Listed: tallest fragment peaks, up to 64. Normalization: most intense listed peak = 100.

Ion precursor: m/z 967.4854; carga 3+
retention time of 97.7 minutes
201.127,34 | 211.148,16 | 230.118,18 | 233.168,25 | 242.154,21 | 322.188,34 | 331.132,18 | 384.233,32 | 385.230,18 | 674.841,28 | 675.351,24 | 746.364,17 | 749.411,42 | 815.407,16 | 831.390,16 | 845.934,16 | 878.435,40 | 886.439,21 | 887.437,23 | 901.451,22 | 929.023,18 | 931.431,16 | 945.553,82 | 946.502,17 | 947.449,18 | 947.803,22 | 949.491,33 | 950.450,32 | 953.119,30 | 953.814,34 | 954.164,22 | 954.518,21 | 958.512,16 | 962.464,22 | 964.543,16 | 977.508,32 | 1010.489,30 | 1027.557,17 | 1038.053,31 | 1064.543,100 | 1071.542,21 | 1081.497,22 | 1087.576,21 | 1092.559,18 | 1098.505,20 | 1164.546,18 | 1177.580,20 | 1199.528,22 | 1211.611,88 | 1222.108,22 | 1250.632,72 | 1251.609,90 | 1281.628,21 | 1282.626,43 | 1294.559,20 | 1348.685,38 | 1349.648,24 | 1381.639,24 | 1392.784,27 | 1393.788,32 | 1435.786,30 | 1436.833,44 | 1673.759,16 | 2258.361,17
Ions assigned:
201.127 → b2
322.188 → y2
674.841 → y11++
675.351 → y5-NH3
749.411 → y6
878.435 → y7
962.464 → b16++
977.508 → y8
1064.543 → y9
1092.559 → y18++
1211.611 → y10
1281.628 → b22-NH3++
1348.685 → y11
1381.639 → b12
Top candidate: SLTNDWEDHLAVK[Carbamyl]HFSVEGQLEFR (tentative, 40%); anything else (tentative, 60%)

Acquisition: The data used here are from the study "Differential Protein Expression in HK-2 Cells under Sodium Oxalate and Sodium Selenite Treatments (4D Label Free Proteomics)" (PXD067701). Species: Homo sapiens. Experimental condition: strain: HK-2; material: cells; treatment: sodium oxalate. Peptides were generated by digestion with trypsin. How were the spectra acquired? On Q Exactive, using HCD.